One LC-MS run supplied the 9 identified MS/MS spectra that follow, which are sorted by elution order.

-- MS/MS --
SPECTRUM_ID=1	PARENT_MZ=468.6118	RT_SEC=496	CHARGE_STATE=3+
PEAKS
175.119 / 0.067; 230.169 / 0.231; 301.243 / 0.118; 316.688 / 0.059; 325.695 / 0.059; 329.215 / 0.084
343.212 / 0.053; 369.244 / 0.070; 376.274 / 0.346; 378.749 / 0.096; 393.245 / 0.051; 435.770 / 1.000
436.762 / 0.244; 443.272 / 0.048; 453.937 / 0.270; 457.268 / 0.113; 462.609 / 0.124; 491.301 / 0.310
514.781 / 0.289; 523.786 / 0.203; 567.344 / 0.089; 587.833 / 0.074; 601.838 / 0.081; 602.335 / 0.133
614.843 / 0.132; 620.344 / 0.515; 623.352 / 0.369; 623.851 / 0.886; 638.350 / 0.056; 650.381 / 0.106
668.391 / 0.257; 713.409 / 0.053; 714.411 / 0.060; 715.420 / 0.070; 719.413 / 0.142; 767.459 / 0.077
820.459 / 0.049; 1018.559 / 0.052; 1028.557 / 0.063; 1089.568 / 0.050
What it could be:
1. [TMT6plex]-RPTTVEDK[TMT6plex] [very strong, 99%]
Explained intensity: 40% | Organism: Chaetomium thermophilum | Neutral mass: 1402.814 Da | Order taken from the database: P2-T3
Peaks accounted for:
- cleaved tag, 230.169
- b4 2+, 343.212
- y1, 376.274
- b6 2+, 457.268
- precursor-H2O 3+, 462.609
- y2, 491.301
- b7 2+, 514.781
- b3-NH3, 567.344
- y3-H2O, 602.335
- y3, 620.344
- b4-NH3, 668.391
- y4, 719.413
- b5-NH3, 767.459
- y5, 820.459
- y7, 1018.559
- b7, 1028.557

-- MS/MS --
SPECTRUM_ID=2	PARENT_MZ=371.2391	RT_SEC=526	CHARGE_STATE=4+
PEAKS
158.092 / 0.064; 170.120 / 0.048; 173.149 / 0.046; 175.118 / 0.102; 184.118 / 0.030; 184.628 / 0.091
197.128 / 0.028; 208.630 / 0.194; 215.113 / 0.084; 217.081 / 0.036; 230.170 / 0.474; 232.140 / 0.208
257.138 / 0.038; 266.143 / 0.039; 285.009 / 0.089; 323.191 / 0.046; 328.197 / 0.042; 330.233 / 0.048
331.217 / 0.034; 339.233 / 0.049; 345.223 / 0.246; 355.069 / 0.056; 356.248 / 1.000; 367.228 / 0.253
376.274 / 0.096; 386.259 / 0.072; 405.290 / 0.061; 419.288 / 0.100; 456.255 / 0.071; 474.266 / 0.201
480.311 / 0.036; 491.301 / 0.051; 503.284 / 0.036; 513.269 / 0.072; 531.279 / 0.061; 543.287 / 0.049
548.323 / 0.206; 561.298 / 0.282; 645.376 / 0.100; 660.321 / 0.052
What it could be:
1. [TMT6plex]-HLK[TMT6plex]PGDK[TMT6plex] [very strong, 99%]
Explained intensity: 30% | Organism: Chaetomium thermophilum | Neutral mass: 1480.927 Da | Order taken from the database: none
Peaks accounted for:
- b1 2+, 184.118
- cleaved tag, 230.170
- y4 2+, 323.191
- b5 3+, 331.217
- a1, 339.233
- b1, 367.228
- y1, 376.274
- b3 2+, 419.288
- b2, 480.311
- y2, 491.301
- y3, 548.323
- y4, 645.376

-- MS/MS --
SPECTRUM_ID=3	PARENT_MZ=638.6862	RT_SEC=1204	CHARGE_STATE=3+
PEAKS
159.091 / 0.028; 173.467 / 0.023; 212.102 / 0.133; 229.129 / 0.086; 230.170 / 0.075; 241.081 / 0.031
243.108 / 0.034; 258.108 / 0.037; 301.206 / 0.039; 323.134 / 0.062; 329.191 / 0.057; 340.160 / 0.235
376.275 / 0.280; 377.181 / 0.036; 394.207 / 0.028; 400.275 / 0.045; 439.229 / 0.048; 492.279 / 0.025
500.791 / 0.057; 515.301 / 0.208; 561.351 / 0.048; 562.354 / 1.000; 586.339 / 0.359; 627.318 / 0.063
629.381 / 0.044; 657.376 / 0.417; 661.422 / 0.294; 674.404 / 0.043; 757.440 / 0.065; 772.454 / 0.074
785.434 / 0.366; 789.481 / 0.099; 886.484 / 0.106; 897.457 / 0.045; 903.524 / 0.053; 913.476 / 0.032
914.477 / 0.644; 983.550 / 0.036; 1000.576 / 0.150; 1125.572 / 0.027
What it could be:
1. [TMT6plex]-AVDAAQEPNQVWK[TMT6plex] [very strong, 99%]
Explained intensity: 91% | Organism: Chaetomium thermophilum | Neutral mass: 1913.037 Da | Order taken from the database: none
Peaks accounted for:
- imm(W), 159.091
- int(PN), 212.102
- cleaved tag, 230.170
- int(NQ), 243.108
- int(QE), 258.108
- b1, 301.206
- int(PNQ), 340.160
- y1, 376.275
- b2, 400.275
- int(PNQV), 439.229
- y6-NH3 2+, 492.279
- y6 2+, 500.791
- b3, 515.301
- y2, 562.354
- b4, 586.339
- a5, 629.381
- b5, 657.376
- y3, 661.422
- a6, 757.440
- y4-NH3, 772.454
- b6, 785.434
- y4, 789.481
- a7, 886.484
- b7-NH3, 897.457
- y5, 903.524
- b7, 914.477
- y6-NH3, 983.550
- y6, 1000.576
- b9, 1125.572

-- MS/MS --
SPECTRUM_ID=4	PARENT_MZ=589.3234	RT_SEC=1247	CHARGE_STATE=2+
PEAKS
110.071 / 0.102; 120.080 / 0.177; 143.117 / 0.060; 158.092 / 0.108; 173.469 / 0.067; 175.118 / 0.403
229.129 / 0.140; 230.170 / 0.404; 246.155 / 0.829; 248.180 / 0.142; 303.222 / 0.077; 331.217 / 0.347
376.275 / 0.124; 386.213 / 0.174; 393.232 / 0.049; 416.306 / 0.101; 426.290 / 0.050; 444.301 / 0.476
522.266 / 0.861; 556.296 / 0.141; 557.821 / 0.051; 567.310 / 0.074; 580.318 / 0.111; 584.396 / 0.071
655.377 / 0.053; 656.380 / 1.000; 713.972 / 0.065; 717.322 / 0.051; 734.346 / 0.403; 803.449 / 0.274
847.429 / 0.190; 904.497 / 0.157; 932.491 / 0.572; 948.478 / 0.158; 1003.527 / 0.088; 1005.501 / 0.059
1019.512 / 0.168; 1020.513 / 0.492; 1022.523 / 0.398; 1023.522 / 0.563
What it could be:
1. [TMT6plex]-TLPDFEAR [very strong, 99%]
Explained intensity: 69% | Organism: Chaetomium thermophilum | Neutral mass: 1176.632 Da | Order taken from the database: P3-D4
Peaks accounted for:
- imm(F), 120.080
- y1-NH3, 158.092
- y1, 175.118
- y2-NH3, 229.129
- cleaved tag, 230.170
- y2, 246.155
- a1, 303.222
- b1, 331.217
- a2, 416.306
- b2-H2O, 426.290
- b2, 444.301
- y4, 522.266
- precursor-H2O 2+, 580.318
- b4, 656.380
- y6-NH3, 717.322
- y6, 734.346
- b5, 803.449
- y7, 847.429
- a6, 904.497
- b6, 932.491
- b7, 1003.527

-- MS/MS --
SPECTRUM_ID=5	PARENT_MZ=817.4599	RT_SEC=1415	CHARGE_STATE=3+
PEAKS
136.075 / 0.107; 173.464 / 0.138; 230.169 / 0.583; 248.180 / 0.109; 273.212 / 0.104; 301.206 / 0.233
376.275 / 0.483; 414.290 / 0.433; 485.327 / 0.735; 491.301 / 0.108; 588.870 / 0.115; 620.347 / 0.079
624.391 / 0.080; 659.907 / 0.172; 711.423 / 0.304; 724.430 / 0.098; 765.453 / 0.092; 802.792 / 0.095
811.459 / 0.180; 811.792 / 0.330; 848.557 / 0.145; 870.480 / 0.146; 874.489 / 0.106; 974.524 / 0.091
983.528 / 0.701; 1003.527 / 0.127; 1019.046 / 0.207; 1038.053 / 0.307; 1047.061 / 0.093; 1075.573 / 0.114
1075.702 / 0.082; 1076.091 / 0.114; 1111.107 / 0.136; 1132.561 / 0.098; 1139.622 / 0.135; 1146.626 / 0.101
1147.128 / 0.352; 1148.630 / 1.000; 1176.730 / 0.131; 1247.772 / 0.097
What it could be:
1. [TMT6plex]-ALAPEYEEAATNLK[TMT6plex]DK[TMT6plex] [very strong, 99%]
Explained intensity: 70% | Organism: Chaetomium thermophilum | Neutral mass: 2449.358 Da | Order taken from the database: P4-E5, T11-L13
Peaks accounted for:
- imm(Y), 136.075
- cleaved tag, 230.169
- a1, 273.212
- b1, 301.206
- y1, 376.275
- b2, 414.290
- b3, 485.327
- y2, 491.301
- y6 2+, 588.870
- y7 2+, 624.391
- y8 2+, 659.907
- b5, 711.423
- y9 2+, 724.430
- precursor-H2O 3+, 811.459
- precursor-NH3 3+, 811.792
- y3, 848.557
- y11 2+, 870.480
- b6, 874.489
- y13-H2O 2+, 974.524
- y13 2+, 983.528
- b7, 1003.527
- y14 2+, 1019.046
- b15 2+, 1038.053
- b8, 1132.561
- y6, 1176.730
- y7, 1247.772

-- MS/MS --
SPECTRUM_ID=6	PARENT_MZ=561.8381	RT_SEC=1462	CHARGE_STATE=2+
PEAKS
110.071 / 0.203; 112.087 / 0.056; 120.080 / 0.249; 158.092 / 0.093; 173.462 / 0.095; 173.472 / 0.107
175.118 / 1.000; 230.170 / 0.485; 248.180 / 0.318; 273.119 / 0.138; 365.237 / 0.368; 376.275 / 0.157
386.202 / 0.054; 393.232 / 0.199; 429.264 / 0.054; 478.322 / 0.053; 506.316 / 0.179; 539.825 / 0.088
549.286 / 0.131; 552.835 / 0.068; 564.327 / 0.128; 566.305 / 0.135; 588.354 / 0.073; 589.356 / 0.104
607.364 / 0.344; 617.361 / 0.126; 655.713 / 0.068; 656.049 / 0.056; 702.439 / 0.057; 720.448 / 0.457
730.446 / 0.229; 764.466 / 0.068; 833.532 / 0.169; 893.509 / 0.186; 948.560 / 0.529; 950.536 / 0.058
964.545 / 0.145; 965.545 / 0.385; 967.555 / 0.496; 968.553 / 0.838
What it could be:
1. [TMT6plex]-YITLIDR [very strong, 99%]
Explained intensity: 54% | Organism: Chaetomium thermophilum | Neutral mass: 1121.662 Da | Order taken from the database: none
Peaks accounted for:
- imm(R-NH3), 112.087
- y1-NH3, 158.092
- y1, 175.118
- cleaved tag, 230.170
- y2-NH3, 273.119
- a1, 365.237
- y3-NH3, 386.202
- b1, 393.232
- a2, 478.322
- b2, 506.316
- precursor-H2O 2+, 552.835
- b3-H2O, 589.356
- b3, 607.364
- y5, 617.361
- b4-H2O, 702.439
- b4, 720.448
- y6, 730.446
- b5, 833.532
- b6, 948.560

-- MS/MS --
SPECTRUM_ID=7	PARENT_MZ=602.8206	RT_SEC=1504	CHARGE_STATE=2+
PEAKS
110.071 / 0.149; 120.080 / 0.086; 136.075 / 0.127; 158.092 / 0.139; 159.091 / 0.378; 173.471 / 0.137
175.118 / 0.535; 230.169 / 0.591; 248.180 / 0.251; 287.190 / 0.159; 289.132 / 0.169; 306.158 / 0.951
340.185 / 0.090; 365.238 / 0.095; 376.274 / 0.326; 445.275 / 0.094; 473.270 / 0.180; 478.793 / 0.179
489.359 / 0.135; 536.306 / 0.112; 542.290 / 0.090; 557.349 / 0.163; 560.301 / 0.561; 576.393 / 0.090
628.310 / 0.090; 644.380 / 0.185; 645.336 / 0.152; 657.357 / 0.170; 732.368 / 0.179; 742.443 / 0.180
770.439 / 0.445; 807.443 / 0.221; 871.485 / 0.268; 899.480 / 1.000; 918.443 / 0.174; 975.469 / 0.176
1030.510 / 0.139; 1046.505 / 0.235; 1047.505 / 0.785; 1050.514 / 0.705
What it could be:
1. [TMT6plex]-GWSPLEMR [very strong, 99%]
Explained intensity: 62% | Organism: Chaetomium thermophilum | Neutral mass: 1203.627 Da | Order taken from the database: none
Peaks accounted for:
- y1-NH3, 158.092
- imm(W), 159.091
- y1, 175.118
- cleaved tag, 230.169
- b1, 287.190
- y2-NH3, 289.132
- y2, 306.158
- int(PLE), 340.185
- a2, 445.275
- b2, 473.270
- b3-H2O, 542.290
- b3, 560.301
- y5-NH3, 628.310
- y5, 645.336
- b4, 657.357
- y6, 732.368
- a5, 742.443
- b5, 770.439
- a6, 871.485
- b6, 899.480
- y7, 918.443
- b7, 1030.510

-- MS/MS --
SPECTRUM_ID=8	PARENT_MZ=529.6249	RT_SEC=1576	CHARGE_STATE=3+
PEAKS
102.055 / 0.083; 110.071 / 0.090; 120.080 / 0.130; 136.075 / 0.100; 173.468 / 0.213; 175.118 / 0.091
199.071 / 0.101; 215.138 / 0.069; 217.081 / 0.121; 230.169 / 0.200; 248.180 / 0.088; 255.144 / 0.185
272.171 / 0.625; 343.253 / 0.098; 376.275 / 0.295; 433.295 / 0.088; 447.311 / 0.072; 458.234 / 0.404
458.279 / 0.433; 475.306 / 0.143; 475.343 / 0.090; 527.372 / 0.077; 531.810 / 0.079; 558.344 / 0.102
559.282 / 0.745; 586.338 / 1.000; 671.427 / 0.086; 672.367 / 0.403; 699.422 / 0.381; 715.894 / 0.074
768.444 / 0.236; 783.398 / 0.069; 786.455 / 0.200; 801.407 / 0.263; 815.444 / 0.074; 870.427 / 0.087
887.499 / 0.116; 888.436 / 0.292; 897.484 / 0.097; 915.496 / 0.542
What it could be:
1. [TMT6plex]-LDQLSELTGEPR [very strong, 99%]
Explained intensity: 81% | Organism: Chaetomium thermophilum | Neutral mass: 1585.853 Da | Order taken from the database: G9-E10
Peaks accounted for:
- imm(E), 102.055
- y1, 175.118
- int(SE-H2O), 199.071
- int(LT), 215.138
- int(SE), 217.081
- cleaved tag, 230.169
- y2-NH3, 255.144
- y2, 272.171
- b1, 343.253
- y4, 458.234
- b2, 458.279
- a3, 558.344
- y5, 559.282
- b3, 586.338
- a4, 671.427
- y6, 672.367
- b4, 699.422
- b5-H2O, 768.444
- y7-H2O, 783.398
- b5, 786.455
- y7, 801.407
- y8-H2O, 870.427
- a6, 887.499
- y8, 888.436
- b6-H2O, 897.484
- b6, 915.496

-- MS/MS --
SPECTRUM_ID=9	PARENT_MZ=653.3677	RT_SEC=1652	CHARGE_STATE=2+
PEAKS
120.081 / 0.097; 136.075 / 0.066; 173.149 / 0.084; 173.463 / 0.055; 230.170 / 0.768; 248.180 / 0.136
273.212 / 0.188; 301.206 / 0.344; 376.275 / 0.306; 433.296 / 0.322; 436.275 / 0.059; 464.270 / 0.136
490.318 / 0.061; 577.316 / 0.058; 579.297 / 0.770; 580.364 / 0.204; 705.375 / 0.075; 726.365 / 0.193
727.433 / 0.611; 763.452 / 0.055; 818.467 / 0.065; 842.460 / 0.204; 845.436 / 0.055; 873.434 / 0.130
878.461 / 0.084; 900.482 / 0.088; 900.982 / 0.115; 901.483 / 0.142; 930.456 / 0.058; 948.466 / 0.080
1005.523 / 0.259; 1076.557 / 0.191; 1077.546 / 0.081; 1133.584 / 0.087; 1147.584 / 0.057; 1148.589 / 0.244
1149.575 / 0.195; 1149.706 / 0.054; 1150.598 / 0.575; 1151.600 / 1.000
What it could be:
1. [TMT6plex]-AYDFFGK[TMT6plex] [strong, 90%]
Explained intensity: 57% | Organism: Chaetomium thermophilum | Neutral mass: 1304.721 Da | Order taken from the database: none
Peaks accounted for:
- imm(F), 120.081
- imm(Y), 136.075
- cleaved tag, 230.170
- a1, 273.212
- b1, 301.206
- y1, 376.275
- y2, 433.296
- a2, 436.275
- b2, 464.270
- b3, 579.297
- y3, 580.364
- b4, 726.365
- y4, 727.433
- y5, 842.460
- a5, 845.436
- b5, 873.434
- b6, 930.456
- y6, 1005.523

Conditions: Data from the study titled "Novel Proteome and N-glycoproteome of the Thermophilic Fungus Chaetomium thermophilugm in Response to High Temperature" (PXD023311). Species sampled: Thermochaetoides thermophila. Peptides were generated by digestion with trypsin. The instrument in this experiment was Q Exactive Plus; ions were fragmented by HCD.